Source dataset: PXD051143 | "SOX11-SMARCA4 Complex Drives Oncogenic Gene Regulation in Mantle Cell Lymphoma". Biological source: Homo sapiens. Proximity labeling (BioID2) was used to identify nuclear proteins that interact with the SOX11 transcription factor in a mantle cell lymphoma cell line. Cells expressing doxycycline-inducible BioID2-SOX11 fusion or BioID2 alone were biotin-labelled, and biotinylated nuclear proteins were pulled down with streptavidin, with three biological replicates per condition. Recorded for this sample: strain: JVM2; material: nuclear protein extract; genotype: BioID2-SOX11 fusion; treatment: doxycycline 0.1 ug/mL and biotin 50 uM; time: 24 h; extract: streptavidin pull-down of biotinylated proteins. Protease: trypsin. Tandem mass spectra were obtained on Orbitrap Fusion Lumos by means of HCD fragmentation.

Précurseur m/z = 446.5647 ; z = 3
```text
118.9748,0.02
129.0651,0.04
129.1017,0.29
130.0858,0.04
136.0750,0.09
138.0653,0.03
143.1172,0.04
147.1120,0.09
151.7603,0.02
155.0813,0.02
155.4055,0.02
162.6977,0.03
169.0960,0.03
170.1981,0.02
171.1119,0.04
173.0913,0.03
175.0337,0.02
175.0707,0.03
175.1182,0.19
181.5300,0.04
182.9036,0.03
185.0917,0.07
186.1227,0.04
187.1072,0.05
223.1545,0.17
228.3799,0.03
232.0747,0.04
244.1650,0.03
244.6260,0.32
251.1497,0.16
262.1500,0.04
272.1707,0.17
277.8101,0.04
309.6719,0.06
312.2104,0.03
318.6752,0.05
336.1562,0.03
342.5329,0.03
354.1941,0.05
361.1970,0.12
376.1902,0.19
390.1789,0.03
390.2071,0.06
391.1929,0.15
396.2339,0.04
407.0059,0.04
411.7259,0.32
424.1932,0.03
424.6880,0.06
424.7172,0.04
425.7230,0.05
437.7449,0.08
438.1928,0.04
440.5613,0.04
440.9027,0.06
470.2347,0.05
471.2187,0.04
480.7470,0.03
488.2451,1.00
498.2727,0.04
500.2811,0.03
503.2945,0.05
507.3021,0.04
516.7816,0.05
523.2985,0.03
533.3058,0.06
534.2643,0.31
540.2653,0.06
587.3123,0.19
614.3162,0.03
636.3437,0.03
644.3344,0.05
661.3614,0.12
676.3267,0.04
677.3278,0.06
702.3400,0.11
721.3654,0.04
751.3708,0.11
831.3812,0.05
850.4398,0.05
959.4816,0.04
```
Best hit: HIQKEDVPSER
Posterior probability: 0.99
Mods: none; Formula: C56H92N18O20; Error: -0.9 ppm; Bonds covered: 8 of 10; Species: Bos taurus; Neutral mass: 1336.672 Da; Order taken from the database: H1-I2, S9-E10
Ions assigned: y1 = 175.1182; internal PS = 185.0917; a2 = 223.1545; y4(2+) = 244.6260; b2 = 251.1497; b5-H2O(2+) = 309.6719; b5(2+) = 318.6752; b3-H2O = 361.1970; b6(2+) = 376.1902; y3 = 391.1929; b7(2+) = 425.7230; precursor-H2O(3+) = 440.5613; y4-H2O = 470.2347; y4-NH3 = 471.2187; y4 = 488.2451; b4 = 507.3021; y5 = 587.3123; b5 = 636.3437; y6 = 702.3400; b6 = 751.3708; y7 = 831.3812; b7 = 850.4398; y8 = 959.4816